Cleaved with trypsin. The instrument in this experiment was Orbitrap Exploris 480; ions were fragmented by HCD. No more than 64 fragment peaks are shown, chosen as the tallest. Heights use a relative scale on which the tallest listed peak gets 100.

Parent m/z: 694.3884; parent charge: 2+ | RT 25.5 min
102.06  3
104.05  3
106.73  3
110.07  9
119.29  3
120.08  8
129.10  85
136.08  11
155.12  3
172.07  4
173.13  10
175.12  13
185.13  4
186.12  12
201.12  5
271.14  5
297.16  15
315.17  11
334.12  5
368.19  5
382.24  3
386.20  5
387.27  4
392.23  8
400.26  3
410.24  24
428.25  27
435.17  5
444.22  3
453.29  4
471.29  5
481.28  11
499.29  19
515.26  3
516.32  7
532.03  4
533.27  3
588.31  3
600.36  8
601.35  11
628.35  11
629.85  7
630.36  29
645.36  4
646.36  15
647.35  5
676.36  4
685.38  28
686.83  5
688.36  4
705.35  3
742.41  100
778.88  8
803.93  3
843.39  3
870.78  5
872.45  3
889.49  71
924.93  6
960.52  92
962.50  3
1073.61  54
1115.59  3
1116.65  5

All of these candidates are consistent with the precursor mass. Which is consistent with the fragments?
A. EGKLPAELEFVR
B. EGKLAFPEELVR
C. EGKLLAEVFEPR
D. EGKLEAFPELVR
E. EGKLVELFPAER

B, peptide EGKLAFPEELVR.

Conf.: almost certain, 99%
Ion assignments:
a1: 102.06
immonium F: 120.08
y1: 175.12
int LA: 185.13
int GK: 186.12
b3-H2O: 297.16
b3: 315.17
y3: 387.27
a4: 400.26
b4-H2O: 410.24
b4: 428.25
b5-H2O: 481.28
b5: 499.29
y4: 516.32
y10^2: 601.35
b6-H2O: 628.35
y5: 645.36
b6: 646.36
precursor-H2O^2: 685.38
y6: 742.41
b8: 872.45
y7: 889.49
y8: 960.52
y9: 1073.61